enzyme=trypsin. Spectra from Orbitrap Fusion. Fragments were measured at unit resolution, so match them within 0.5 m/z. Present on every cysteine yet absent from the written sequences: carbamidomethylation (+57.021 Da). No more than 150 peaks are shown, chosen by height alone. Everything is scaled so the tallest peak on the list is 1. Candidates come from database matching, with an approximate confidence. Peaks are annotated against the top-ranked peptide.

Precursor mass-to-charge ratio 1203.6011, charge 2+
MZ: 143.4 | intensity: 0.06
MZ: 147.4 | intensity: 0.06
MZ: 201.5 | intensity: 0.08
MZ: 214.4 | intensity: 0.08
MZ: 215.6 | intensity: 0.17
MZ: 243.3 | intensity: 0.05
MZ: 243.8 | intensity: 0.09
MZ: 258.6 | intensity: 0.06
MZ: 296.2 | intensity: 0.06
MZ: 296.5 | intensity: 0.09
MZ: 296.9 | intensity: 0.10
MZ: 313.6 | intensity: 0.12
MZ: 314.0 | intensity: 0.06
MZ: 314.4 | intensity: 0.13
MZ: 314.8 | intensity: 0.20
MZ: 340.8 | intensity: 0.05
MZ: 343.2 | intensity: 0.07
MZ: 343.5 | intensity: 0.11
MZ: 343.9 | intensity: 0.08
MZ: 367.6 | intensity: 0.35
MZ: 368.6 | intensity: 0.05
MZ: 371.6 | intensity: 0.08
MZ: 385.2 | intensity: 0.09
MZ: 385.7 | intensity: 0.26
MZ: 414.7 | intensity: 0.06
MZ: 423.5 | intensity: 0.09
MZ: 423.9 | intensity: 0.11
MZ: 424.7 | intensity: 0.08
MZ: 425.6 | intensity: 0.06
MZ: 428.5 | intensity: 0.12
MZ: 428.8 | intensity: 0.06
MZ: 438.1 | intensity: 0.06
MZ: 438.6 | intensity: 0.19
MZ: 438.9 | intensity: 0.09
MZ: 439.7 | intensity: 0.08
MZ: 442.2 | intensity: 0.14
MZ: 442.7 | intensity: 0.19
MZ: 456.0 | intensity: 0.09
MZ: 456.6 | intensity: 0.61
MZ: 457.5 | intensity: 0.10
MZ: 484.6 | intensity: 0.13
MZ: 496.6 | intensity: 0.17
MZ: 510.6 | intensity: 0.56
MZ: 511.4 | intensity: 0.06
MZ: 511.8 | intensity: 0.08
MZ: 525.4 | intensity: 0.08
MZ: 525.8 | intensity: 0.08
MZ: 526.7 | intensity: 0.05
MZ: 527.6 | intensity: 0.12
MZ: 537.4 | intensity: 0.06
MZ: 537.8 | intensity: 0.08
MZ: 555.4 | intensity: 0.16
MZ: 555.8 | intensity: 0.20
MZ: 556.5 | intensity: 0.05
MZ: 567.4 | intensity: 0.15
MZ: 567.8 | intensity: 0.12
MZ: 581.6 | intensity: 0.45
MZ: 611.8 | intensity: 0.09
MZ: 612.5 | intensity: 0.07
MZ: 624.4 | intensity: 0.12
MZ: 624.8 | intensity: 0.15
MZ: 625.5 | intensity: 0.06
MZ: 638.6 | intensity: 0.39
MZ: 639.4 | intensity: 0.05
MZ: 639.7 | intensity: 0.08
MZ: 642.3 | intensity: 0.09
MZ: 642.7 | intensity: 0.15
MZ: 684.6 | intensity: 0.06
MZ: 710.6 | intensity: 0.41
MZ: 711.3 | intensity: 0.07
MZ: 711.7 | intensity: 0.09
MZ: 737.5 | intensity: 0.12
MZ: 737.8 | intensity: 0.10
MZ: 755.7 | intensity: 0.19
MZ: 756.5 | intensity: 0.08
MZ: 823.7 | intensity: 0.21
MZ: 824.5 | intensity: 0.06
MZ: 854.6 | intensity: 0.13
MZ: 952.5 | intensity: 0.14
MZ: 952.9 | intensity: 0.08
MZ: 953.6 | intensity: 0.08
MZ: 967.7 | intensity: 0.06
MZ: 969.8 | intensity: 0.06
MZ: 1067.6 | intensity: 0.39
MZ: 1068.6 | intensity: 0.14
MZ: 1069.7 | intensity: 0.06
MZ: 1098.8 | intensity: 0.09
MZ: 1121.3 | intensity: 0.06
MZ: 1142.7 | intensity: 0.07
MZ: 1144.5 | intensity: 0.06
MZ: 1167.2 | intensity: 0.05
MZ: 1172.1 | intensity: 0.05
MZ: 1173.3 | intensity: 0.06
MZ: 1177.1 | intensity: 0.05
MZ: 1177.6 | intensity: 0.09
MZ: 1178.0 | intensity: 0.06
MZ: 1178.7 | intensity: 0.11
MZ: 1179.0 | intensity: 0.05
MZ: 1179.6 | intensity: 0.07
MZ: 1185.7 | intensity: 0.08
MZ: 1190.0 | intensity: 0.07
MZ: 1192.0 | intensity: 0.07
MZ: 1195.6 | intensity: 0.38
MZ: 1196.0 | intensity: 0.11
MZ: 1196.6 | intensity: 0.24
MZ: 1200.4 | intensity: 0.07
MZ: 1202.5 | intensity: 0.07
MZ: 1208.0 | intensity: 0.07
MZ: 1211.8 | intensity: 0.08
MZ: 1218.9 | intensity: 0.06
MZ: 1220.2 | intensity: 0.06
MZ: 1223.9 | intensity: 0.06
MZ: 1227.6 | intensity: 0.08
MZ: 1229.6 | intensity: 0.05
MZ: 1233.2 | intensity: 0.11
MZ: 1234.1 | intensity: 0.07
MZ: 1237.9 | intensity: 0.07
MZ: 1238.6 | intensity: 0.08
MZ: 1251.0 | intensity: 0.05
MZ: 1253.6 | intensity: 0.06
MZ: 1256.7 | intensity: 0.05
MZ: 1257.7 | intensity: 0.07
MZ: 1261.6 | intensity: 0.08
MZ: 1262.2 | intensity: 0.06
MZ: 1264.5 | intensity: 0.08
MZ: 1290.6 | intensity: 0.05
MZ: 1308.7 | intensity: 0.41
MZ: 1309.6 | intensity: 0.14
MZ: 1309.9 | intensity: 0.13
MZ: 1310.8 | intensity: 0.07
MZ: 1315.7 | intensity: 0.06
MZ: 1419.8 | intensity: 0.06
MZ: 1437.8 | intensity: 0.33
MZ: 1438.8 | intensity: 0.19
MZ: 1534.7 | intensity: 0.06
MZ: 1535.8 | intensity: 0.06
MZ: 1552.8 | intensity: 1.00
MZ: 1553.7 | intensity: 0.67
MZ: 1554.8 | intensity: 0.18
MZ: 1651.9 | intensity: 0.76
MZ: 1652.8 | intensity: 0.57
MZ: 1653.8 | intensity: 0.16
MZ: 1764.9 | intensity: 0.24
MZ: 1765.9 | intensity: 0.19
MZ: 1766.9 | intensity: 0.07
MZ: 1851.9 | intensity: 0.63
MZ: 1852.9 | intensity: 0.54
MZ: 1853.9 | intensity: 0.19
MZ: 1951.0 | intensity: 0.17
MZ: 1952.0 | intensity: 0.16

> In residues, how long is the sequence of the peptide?
22 residues long.

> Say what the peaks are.
y1	147.4
y3	423.5
y4	510.6
y5	581.6
y6	710.6
y7	823.7
y8	952.5
y9	1067.6
y10	1195.6
y11	1308.7
y12	1437.8
y13	1552.8
y14	1651.9
y15	1764.9
y16	1851.9
y17	1951.0
b2	243.3
b3	314.4
b4	385.2
b5	456.6
b6	555.4
b7	642.7
b8	755.7
b9	854.6
b10	969.8
b11	1098.8
b12	1211.8
y10-17	1178.7
y12-18	1419.8
y13-18	1534.7
y13-17	1535.8
b3-18	296.2
b5-18	438.6
b6-18	537.4
b7-18	624.4
b8-18	737.5
a5	428.5
b5 isotope	457.5
b8 isotope	756.5
y7 isotope	824.5
y9 isotope	1068.6
y11 isotope	1309.6
y12 isotope	1438.8
y13 isotope	1553.7
y14 isotope	1652.8
y15 isotope	1765.9
y16 isotope	1852.9
y17 isotope	1952.0

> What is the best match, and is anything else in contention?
{"EIAAAVSLVDELQDELEASFEK": "very strong"}

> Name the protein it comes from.
DNA-directed RNA polymerase subunit beta (Nmar_0347, A9A459), residues 237 to 258.

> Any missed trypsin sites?
No.